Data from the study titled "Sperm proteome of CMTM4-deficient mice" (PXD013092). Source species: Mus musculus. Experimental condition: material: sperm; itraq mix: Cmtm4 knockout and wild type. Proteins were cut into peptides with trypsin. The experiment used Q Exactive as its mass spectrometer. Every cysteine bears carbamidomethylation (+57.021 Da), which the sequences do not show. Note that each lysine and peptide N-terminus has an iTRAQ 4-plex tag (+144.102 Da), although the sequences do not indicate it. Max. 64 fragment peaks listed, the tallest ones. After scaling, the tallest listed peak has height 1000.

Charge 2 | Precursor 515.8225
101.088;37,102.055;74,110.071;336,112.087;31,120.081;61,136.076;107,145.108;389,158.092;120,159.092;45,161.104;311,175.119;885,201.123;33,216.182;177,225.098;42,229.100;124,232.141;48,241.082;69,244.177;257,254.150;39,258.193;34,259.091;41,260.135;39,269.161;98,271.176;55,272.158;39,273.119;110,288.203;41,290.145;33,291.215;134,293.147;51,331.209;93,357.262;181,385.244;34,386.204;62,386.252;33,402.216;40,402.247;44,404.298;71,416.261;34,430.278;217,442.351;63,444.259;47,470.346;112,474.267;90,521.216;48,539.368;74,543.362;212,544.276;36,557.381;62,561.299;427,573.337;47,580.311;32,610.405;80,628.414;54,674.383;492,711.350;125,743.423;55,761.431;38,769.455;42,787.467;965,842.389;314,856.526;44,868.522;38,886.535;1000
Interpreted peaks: y1 at 175.12, y2 at 290.15, y4 at 474.27, y5 at 561.30, y6 at 674.38, y7 at 787.47, b1 at 244.18, b2 at 357.26, b3 at 470.35, b4 at 557.38, b5 at 628.41, b7 at 856.53, y1-17 at 158.09, y2-17 at 273.12, y3-17 at 386.20, y5-17 at 544.28, y7-18 at 769.46, b4-18 at 539.37, b5-18 at 610.41, a1 at 216.18, a3 at 442.35, internal-LS at 201.12, internal-LSA-18 at 254.15, internal-LSA at 272.16, internal-LLSA at 385.24, imm. R-17 at 112.09, cleaved tag at 145.11
Peptide call: VLLSALDR
ID confidence: 0.99
Matched intensity: 54%
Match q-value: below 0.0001
Protein's organism: Mus musculus
Observed mass: 1029.630 Da
Residues the ladder does not order: none